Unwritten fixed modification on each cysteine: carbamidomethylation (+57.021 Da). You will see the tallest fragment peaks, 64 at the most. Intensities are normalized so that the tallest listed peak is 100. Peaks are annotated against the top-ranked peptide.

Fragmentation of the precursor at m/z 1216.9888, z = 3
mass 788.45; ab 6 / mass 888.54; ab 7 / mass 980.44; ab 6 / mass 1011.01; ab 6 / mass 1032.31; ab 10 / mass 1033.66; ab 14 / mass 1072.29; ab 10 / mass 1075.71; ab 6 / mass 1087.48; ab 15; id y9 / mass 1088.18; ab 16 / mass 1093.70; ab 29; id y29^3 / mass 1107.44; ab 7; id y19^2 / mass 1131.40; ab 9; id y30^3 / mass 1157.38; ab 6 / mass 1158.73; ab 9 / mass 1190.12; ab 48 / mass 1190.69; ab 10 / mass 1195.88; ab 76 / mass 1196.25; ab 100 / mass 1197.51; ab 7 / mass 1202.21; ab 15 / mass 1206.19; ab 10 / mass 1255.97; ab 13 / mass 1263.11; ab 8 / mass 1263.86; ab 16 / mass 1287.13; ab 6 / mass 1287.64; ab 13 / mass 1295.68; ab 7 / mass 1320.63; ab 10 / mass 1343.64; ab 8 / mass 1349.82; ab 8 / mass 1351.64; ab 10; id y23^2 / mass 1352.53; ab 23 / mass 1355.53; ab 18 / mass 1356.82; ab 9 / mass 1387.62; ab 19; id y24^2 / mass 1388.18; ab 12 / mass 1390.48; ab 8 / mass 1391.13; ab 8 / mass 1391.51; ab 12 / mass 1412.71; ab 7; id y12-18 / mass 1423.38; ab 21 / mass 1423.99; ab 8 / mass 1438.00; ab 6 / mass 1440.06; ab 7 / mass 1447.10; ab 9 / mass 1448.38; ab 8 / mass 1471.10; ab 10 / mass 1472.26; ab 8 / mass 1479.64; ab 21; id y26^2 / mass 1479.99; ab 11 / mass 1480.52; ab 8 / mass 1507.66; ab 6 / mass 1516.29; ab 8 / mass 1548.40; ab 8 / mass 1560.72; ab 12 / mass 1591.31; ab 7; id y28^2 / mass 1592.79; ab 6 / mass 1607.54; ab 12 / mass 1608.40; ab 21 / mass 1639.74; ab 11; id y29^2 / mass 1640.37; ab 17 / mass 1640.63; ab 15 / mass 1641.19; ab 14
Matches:
  VGTLPSHLAALM[Oxidation]QTNINVQTLLTEAILTENRDR [90%]
Calculated monoisotopic mass: 3647.9305 Da; Precursor error: +3.9 ppm; Intensity explained: 15%; Bonds covered: 8 of 32; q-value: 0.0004; From protein: Alpha-galactosidase (melA, P06720); Position in protein: 378-410; Protein's organism: Escherichia coli; Precursor neutral mass: 3647.945 Da

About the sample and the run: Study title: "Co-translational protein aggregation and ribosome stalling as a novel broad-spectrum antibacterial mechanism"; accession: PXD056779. The origin of the sample is Escherichia coli. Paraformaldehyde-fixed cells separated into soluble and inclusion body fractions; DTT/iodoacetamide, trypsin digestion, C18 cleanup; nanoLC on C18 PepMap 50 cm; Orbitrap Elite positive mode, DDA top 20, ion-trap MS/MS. Experimental condition: material: cells. Proteins were subjected to digestion with trypsin. Mass spectrometer used: LTQ Orbitrap Elite. Expect fragment mass errors of up to 0.5 m/z.